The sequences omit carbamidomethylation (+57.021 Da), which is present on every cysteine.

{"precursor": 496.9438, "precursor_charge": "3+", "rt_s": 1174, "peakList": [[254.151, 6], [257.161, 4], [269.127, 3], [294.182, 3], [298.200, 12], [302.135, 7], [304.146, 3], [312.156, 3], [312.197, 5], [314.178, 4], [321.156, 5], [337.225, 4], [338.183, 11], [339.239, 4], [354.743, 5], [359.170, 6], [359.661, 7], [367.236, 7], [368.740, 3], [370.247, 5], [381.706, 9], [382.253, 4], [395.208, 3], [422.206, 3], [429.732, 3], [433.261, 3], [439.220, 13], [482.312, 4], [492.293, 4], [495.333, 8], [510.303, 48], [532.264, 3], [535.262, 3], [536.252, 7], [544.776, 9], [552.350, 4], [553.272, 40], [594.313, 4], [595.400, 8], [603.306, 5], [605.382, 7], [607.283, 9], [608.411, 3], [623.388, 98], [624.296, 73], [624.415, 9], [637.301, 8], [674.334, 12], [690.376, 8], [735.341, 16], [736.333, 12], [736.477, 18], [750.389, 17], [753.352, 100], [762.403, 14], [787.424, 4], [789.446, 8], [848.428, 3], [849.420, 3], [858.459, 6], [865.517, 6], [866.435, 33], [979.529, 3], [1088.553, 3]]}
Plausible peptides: {"AGKGPVLLEANTYR": "secure"}
Monoisotopic mass: 1487.8096 Da
Explained intensity: 61%
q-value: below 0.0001
Protein: Pyruvate dehydrogenase E1 component subunit alpha (pdhA, Q1D8Y8)
Location: 244-257
Observed mass: 1487.810 Da
Residues the ladder does not order: A1-K3, P5-V6, N11-T12, Y13-R14
Assigned peaks:
internal GPV: 254.151
b3: 257.161
y5-NH3(2+): 304.146
b7(2+): 312.197
b4: 314.178
y2-NH3: 321.156
y2: 338.183
internal GPVL: 367.236
b8(2+): 368.740
y3-NH3: 422.206
b9(2+): 433.261
a6: 482.312
b6-H2O: 492.293
b6: 510.303
y4-H2O: 535.262
y4-NH3: 536.252
y4: 553.272
b7-H2O: 605.382
y5-NH3: 607.283
b7: 623.388
y6-H2O: 735.341
y6-NH3: 736.333
b8: 736.477
y6: 753.352
y7-H2O: 848.428
y7-NH3: 849.420
b9: 865.517
y7: 866.435
y8: 979.529

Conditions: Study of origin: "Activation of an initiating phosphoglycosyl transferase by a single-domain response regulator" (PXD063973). Sample source (organism): Myxococcus xanthus DK 1622. Experimental condition: strain: DK1622 background; material: cells. Protease used: trypsin. Data were collected with HCD fragmentation on Orbitrap Exploris 480.